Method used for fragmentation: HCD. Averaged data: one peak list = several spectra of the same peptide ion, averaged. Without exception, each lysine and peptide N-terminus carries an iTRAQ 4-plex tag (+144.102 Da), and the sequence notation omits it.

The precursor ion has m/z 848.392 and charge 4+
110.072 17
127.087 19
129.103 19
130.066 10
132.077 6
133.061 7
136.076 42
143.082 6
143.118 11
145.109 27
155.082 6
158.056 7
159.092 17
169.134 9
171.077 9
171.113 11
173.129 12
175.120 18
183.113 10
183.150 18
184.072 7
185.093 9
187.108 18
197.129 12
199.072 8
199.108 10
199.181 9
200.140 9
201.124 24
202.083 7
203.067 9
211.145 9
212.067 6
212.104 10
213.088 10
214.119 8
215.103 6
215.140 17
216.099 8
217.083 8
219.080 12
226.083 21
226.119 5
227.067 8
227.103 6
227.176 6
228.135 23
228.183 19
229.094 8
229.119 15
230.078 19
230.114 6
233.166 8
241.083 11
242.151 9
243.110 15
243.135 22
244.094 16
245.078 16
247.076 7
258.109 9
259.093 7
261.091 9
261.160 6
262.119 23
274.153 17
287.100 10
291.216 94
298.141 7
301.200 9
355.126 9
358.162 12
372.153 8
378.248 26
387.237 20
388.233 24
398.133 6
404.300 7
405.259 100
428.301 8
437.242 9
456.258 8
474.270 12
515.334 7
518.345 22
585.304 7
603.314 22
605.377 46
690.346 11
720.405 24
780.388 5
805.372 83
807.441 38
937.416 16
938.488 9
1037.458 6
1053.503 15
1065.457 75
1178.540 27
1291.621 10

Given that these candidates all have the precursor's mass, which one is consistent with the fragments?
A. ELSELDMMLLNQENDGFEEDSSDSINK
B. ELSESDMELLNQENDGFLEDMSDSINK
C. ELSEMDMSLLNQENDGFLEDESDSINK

Result: B, ELSESDMELLNQENDGFLEDMSDSINK. Counting the matched b and y ions gives 10 for A, 16 for B and 10 for C.

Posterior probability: 99%
Interpreted peaks: y1 = 291.22, y2 = 405.26, y3 = 518.35, y4 = 605.38, y5 = 720.41, y6 = 807.44, y8 = 1053.50, b1 = 274.15, b2 = 387.24, b3 = 474.27, b4 = 603.31, b5 = 690.35, b6 = 805.37, b8 = 1065.46, b9 = 1178.54, b10 = 1291.62, y2-NH3 = 388.23, b3-H2O = 456.26, b4-H2O = 585.30, a8 = 1037.46, internal LS-CO = 173.13, internal LS-H2O = 183.11, internal SE-H2O = 199.07, internal LL-CO = 199.18, internal LN-CO = 200.14, internal LS = 201.12, internal ND-CO = 202.08, internal SD = 203.07, internal EL-CO = 215.14, internal EN-CO = 216.10, internal SE = 217.08, internal MS = 219.08, internal EN-H2O = 226.08, internal ED-H2O = 227.07, internal LL = 227.18, internal LN = 228.14, internal ND = 230.08, internal QE-CO = 230.11, internal FL-CO = 233.17, internal NQ = 243.11, internal EL = 243.14, internal EN = 244.09, internal ED = 245.08, internal DM = 247.08, internal QE = 258.11, internal ME = 261.09, internal FL = 261.16, internal NDG = 287.10, internal LED = 358.16, internal NQE = 372.15, whole tag = 145.11